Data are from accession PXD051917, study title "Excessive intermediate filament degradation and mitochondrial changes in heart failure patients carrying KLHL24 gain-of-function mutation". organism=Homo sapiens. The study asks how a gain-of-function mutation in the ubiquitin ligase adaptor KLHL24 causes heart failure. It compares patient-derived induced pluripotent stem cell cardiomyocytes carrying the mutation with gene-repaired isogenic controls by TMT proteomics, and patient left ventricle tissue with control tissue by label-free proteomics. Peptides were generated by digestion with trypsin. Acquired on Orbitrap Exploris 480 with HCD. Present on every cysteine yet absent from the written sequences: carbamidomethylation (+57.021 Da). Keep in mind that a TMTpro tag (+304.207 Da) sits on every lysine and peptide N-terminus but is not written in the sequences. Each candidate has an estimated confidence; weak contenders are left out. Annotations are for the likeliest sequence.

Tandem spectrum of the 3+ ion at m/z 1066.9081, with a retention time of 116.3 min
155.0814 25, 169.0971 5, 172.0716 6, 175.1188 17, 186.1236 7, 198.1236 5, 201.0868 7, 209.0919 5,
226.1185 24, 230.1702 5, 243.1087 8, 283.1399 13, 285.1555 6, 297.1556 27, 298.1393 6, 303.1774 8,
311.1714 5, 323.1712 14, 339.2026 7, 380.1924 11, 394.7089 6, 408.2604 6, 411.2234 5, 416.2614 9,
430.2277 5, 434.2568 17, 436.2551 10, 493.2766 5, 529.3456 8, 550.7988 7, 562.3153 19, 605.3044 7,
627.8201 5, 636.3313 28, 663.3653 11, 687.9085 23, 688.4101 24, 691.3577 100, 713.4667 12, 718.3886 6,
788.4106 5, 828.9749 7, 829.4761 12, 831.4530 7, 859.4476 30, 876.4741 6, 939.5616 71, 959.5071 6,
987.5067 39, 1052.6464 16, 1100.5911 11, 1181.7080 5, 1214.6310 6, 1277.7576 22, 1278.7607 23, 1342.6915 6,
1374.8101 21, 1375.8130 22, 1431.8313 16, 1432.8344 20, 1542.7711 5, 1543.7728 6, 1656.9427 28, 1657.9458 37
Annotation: 175.1188: y1 +R, 303.1774: y2 +Q, 416.2614: y3 +L, 529.3456: y4 +L, 713.4667: y6 +AL, 939.5616: y8 +PE, 1052.6464: y9 +L, 1277.7576: y11 +PQ, 1374.8101: y12 +P, 687.9085: y12^2, 1431.8313: y13 +G, 1656.9427: y16 +PGA, 828.9749: y16^2, 434.2568: b1 +E, 562.3153: b2 +Q, 691.3577: b3 +E, 788.4106: b4 +P, 859.4476: b5 +A, 987.5067: b6 +Q, 1100.5911: b7 +L, 1214.6310: b8 +N, 1342.6915: b10 +GA, 1542.7711: b12 +AE, 663.3653: a3, 831.4530: a5, 959.5071: a6, 155.0814: int. PG, 169.0971: int. PA, 172.0716: int. NG, 198.1236: int. PQ-CO, 201.0868: int. AE, 226.1185: int. PQ, 243.1087: int. NGA, 283.1399: int. PGAG, 285.1555: int. LNG, 297.1556: int. PAQ, 298.1393: int. EPA, 323.1712: int. PPQ, 339.2026: int. PQL, 380.1924: int. GPPQ, 411.2234: int. LPEA, 436.2551: int. PPQL, 636.3313: int. PQLPEA, 688.4101: y12^2 13C, 829.4761: y16^2 13C, 1278.7607: y11 13C, 1375.8130: y12 13C, 1432.8344: y13 13C, 1543.7728: b12 13C, 1657.9458: y16 13C
Proposed peptides:
  EQEPAQLNGAAEPGAGPPQLPEALLLQR (99%)
PTMs: only the fixed ones | Share of listed intensity explained: 92% | Backbone bonds with an ion: 20 of 27 | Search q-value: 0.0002 | Order not fixed by the main ion series: G9-A10, A11-E12, P13-A15, P18-Q19, P21-E22, A23-L24